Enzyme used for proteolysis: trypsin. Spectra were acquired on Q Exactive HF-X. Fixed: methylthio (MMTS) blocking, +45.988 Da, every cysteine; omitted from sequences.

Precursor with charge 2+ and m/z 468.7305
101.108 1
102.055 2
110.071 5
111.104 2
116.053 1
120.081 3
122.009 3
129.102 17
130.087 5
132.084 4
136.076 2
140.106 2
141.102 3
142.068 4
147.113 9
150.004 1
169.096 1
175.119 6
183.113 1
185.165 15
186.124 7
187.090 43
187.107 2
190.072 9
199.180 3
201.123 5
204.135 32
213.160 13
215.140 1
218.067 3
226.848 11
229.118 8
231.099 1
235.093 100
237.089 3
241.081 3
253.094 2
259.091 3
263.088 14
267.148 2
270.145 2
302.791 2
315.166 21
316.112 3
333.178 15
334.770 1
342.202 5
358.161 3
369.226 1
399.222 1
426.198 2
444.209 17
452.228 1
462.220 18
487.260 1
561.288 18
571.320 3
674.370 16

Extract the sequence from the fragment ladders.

Neutral mass 935.446 Da (precursor m/z 468.7305, 2+).

y ions: C-terminus first, starting mass water plus a proton (19.018):
y1 147.113: +128.095 = K
y2 204.135: +57.022 = G
y3 333.178: +129.043 = E
y4 462.220: +129.042 = E
y5 561.288: +99.068 = V
y6 674.370: +113.082 = L/I
MH+ exceeds the last y ion by 262.08, corresponding to maybe C(+45.99) + L/I, or D + F, or M + M; order not shown

Result: <262.08>LVEEGK, incomplete where a mass is shown. Each L may be isoleucine.

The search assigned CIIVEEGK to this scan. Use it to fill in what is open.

C(+45.99)I weighs 262.081, for the gap of 262.08.
Calculated mass 935.446 Da; observed 935.446 Da.

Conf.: 99%
What each peak is: 147.113 -> y1; 204.135 -> y2; 333.178 -> y3; 462.220 -> y4; 561.288 -> y5; 674.370 -> y6; 263.088 -> b2; 129.102 -> y1-H2O; 130.087 -> y1-NH3; 186.124 -> y2-H2O; 187.107 -> y2-NH3; 315.166 -> y3-H2O; 444.209 -> y4-H2O; 358.161 -> b3-H2O; 122.009 -> a1; 235.093 -> a2; 185.165 -> internal IV-CO; 201.123 -> internal VE-CO; 213.160 -> internal IV; 229.118 -> internal VE; 231.099 -> internal EE-CO; 241.081 -> internal EE-H2O; 259.091 -> internal EE; 316.112 -> internal EEG; 342.202 -> internal IVE; 101.108 -> Imm-K; 102.055 -> Imm-E